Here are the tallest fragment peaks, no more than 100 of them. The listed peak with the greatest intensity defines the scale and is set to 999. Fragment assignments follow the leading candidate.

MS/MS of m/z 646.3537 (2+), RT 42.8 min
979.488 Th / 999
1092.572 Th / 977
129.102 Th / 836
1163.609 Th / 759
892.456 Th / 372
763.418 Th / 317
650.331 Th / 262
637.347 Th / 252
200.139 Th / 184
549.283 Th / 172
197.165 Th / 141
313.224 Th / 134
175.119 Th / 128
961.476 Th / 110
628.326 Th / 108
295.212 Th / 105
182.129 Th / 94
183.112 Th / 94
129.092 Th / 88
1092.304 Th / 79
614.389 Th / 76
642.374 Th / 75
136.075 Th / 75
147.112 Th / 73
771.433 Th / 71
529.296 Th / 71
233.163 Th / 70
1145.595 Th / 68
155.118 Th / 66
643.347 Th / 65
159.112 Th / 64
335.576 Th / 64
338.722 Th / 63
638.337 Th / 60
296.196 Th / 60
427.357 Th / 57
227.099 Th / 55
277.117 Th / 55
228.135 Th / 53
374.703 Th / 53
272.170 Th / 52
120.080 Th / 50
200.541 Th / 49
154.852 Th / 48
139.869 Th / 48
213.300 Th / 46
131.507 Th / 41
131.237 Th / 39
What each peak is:
y8: 979.488
y9: 1092.572
y10: 1163.609
y7: 892.456
y6: 763.418
y5: 650.331
p-H2O++: 637.347
b2: 200.139
y4: 549.283
b3: 313.224
y1: 175.119
y8-H2O: 961.476
b3-H2O: 295.212
b2-H2O: 182.129
b2-NH3: 183.112
b5: 529.296
y10-H2O: 1145.595
b3-NH3: 296.196
Likeliest peptide: KALSELTTC(+57.02)LR (prob. 0.99)
Share of listed intensity explained: 65%
Bonds covered: 8 of 10
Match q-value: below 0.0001
Observed mass: 1290.693 Da
Order not fixed by the main ion series: T8-L10

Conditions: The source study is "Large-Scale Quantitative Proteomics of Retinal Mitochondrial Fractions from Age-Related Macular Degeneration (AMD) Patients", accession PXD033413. This sample is of Homo sapiens origin. Sample details: material: retinal pigment epithelium, organelle-enriched fraction; clinical group: early AMD (Minnesota Grading System stage 2). The protease used was trypsin. Acquisition was done on Orbitrap Fusion Lumos.